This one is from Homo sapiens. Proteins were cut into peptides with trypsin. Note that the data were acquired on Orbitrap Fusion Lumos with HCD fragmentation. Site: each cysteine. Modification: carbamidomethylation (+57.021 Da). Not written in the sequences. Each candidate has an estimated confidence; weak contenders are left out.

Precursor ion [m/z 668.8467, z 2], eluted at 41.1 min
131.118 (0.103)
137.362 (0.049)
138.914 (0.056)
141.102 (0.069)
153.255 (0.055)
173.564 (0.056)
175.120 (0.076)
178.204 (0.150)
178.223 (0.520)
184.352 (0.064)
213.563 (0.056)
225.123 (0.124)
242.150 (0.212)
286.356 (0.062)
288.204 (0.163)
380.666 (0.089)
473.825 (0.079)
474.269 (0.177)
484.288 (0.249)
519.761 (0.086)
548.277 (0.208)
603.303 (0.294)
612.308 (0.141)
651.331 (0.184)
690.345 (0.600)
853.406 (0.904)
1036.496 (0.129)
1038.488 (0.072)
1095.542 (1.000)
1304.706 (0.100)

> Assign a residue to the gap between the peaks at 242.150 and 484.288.
Gap 242.138: lysine (K) with a diglycine remnant of ubiquitin, residue mass 242.138.

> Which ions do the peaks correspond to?
175.120 y1 +R | 288.204 y2 +I | 474.269 y4 +GE | 603.303 y5 +E | 690.345 y6 +S | 853.406 y7 +Y | 1095.542 y8 +K[GG] | 548.277 y8(2+) | 612.308 y9(2+) +Q | 242.150 b2 +IQ | 484.288 b3 +K[GG] | 225.123 b2-17

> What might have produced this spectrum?
IQK[GG]YSEGEIR
P(correct): 99%
Alternative assignments: none found

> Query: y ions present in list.
y1, y2, y4, y5, y6, y7, y8 and y9.

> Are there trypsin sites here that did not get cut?
Zero.

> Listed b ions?
b2 and b3.